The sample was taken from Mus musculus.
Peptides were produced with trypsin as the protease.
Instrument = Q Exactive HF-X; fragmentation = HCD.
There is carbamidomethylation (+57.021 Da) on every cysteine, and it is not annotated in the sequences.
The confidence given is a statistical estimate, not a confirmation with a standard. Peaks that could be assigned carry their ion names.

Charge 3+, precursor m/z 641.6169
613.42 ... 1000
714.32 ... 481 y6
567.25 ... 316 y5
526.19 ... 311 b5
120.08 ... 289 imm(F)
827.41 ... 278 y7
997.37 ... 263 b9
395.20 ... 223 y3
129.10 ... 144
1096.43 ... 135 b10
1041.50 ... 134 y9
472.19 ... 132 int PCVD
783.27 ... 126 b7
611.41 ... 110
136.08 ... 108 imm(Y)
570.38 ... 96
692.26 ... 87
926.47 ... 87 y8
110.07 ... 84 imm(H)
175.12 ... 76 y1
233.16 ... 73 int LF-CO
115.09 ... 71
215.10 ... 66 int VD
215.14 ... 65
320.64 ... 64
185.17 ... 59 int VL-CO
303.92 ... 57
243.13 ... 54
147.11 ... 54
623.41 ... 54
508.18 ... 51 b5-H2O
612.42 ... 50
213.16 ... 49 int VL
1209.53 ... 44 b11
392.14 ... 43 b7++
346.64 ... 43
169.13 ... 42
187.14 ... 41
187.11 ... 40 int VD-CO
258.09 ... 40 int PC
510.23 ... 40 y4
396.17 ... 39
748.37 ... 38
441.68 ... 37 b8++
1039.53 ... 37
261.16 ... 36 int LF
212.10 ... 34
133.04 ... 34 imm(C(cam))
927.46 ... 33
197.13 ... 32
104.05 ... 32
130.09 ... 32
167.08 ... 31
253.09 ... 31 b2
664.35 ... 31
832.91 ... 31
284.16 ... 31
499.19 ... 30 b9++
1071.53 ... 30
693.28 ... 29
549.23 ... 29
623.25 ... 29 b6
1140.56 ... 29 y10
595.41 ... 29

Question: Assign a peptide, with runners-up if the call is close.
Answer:
1) HDGSEPCVDVLFGDGYR [near certain, 99%]

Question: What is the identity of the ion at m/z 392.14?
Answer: m/z 392.14 is assigned as b7++, that is, the first 7 residues (HDGSEPC), charge 2+.